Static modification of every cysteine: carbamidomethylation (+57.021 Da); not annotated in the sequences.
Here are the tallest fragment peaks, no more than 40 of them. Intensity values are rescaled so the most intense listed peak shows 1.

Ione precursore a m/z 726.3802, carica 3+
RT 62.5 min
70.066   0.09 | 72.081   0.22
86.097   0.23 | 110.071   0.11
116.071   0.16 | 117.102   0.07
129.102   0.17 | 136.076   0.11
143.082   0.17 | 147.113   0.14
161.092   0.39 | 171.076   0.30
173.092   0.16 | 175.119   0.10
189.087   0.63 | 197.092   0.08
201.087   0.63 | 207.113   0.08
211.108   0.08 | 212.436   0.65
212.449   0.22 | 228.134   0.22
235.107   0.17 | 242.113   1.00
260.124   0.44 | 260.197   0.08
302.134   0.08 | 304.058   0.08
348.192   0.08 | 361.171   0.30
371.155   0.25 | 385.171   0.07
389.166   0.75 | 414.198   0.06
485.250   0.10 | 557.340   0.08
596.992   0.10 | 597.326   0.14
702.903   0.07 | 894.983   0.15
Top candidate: STAEPSAEPLKKPIQDFYR 0.90
Modified residues: none; Formula: C98H153N25O31; Precursor error: +1.1 ppm; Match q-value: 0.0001; Source protein: NADH-ubiquinone oxidoreductase 78 kDa subunit, mitochondrial (CNAG_03629, J9VFK3); Residues: 681-699; Species: Cryptococcus neoformans; Neutral mass: 2176.119 Da; Residues the ladder does not order: S1-T2, P5-E8, P9-D16, F17-Y18
Matched peaks:
- 175.119: y1
- 485.250: y3
- 702.903: y11(2+)
- 894.983: y15(2+)
- 189.087: b2
- 260.124: b3
- 389.166: b4
- 171.076: b2-H2O
- 242.113: b3-H2O
- 371.155: b4-H2O
- 161.092: a2
- 361.171: a4
- 173.092: int TA
- 201.087: int AE
- 302.134: int TAE
- 385.171: int AEPS
- 70.066: imm P
- 86.097: imm L/I
- 136.076: imm Y

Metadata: Sample source (organism): Cryptococcus neoformans VNI. Sample conditions: strain: clinical isolate 2807 (VNI); material: cytoplasmic protein extract of yeast cells; medium: minimal medium. The proteins underwent trypsin digestion. MS/MS acquired on Q Exactive HF.